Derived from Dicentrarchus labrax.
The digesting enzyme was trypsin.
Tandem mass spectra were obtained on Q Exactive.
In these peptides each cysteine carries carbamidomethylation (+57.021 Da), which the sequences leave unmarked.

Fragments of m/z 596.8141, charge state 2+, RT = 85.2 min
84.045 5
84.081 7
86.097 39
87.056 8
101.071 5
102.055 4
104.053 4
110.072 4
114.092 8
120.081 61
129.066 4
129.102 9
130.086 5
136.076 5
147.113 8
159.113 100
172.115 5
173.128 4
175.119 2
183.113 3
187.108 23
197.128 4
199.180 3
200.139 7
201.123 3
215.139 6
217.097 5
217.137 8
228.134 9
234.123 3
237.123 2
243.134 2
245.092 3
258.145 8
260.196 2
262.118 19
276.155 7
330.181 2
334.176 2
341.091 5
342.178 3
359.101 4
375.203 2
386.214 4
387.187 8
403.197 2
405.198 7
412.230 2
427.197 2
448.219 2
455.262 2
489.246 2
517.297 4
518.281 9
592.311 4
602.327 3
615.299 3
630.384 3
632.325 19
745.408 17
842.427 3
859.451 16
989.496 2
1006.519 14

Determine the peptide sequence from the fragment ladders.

Precursor neutral mass is 1191.614 Da (m/z 596.8141, charge state 2+).

From a start of water plus a proton (19.018), the y ions read from the C-terminal end:
y1 147.113: +128.095 = K
y2 276.155: +129.042 = E
y3 405.198: +129.043 = E
y4 518.281: +113.083 = L/I
y5 632.325: +114.044 = N
y6 745.408: +113.083 = L/I
y7 859.451: +114.043 = N
y8 1006.519: +147.068 = F
What is left from the last y ion to MH+: 186.10 = a gap that fits S + V (order open)

b series from the N-terminal end, starting value H+ (1.007):
b2 187.108: +186.101 = a gap that fits S + V (order open)
b3 334.176: +147.068 = F
b4 448.219: +114.043 = N

These singly charged ions give only part of the sequence: <186.101>FNLNLEEK. I and L are not distinguished.

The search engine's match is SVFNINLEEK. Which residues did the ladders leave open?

SV accounts for the 186.101 gap (calc. 186.100).
Peptide mass: 1191.614 Da (calculated).

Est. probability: 0.99
Peaks accounted for: {"147.113": "y1", "276.155": "y2", "405.198": "y3", "518.281": "y4", "632.325": "y5", "745.408": "y6", "859.451": "y7", "1006.519": "y8", "187.108": "b2", "334.176": "b3", "448.219": "b4", "129.102": "y1-18", "130.086": "y1-17", "258.145": "y2-18", "387.187": "y3-18", "615.299": "y5-17", "842.427": "y7-17", "989.496": "y8-17", "159.113": "a2", "200.139": "int NI-28", "215.139": "int LE-28", "228.134": "int NI", "234.123": "int FN-28", "243.134": "int LE", "262.118": "int FN", "342.178": "int NIN", "375.203": "int FNI", "455.262": "int NINL", "489.246": "int FNIN", "84.045": "E-18 immonium", "84.081": "K-17 immonium", "86.097": "L/I immonium", "87.056": "N immonium", "102.055": "E immonium", "120.081": "F immonium"}